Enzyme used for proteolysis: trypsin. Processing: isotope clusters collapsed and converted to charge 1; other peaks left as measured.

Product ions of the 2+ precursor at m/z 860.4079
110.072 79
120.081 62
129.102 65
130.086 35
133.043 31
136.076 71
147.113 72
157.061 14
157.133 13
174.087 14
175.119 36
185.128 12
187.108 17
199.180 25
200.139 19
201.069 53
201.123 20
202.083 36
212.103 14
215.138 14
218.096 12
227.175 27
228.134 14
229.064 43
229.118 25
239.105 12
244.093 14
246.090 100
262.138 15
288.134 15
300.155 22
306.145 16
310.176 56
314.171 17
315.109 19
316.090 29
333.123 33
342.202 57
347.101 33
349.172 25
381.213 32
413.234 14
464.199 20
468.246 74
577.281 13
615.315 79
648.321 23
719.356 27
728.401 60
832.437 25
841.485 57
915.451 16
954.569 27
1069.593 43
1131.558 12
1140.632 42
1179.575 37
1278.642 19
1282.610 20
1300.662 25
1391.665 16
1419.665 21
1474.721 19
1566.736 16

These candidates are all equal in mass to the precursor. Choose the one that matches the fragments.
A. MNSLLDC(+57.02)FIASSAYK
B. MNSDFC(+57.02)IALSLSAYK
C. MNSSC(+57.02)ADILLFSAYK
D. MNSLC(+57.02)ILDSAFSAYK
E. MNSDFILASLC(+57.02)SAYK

The answer is C, MNSSC(+57.02)ADILLFSAYK.

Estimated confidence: almost certain
Matched peaks: [(147.113, "y1"), (310.176, "y2"), (381.213, "y3"), (468.246, "y4"), (615.315, "y5"), (728.401, "y6"), (841.485, "y7"), (954.569, "y8"), (1069.593, "y9"), (1140.632, "y10"), (1300.662, "y11"), (1474.721, "y13"), (246.090, "b2"), (333.123, "b3"), (129.102, "y1-H2O"), (130.086, "y1-NH3"), (229.064, "b2-NH3"), (315.109, "b3-H2O"), (218.096, "a2"), (174.087, "int NS-CO"), (199.180, "int IL-CO"), (201.123, "int DI-CO"), (202.083, "int NS"), (227.175, "int IL"), (229.118, "int DI"), (288.134, "int FSA-H2O"), (300.155, "int ADI"), (306.145, "int FSA"), (342.202, "int DIL"), (347.101, "int C(+57.02)AD"), (120.081, "F immonium"), (133.043, "C(cam) immonium"), (136.076, "Y immonium")]